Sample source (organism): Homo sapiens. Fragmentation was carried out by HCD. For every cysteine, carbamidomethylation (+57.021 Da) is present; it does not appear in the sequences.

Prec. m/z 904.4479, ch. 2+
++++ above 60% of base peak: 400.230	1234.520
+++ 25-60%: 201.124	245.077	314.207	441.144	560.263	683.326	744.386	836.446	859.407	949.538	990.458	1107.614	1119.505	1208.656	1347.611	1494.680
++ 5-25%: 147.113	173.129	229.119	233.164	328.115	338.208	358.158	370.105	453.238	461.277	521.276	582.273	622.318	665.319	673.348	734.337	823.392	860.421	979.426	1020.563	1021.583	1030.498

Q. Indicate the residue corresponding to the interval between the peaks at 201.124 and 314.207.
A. They sit 113.083 apart, and that matches leucine or isoleucine (L/I) (residue mass 113.084).

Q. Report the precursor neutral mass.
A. It is 1806.881 Da, since (m/z − 1.00728) × 2 gives that value.

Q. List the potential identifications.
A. SLLFLDEMDALCPQR, highly likely

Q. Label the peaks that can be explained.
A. 400.230: y3 +PQR | 560.263: y4 +C | 673.348: y5 +L | 744.386: y6 +A | 859.407: y7 +D | 990.458: y8 +M | 1119.505: y9 +E | 1234.520: y10 +D | 1347.611: y11 +L | 1494.680: y12 +F | 201.124: b2 +SL | 314.207: b3 +L | 461.277: b4 +F | 173.129: a2 | 229.119: internal-LD | 245.077: internal-DE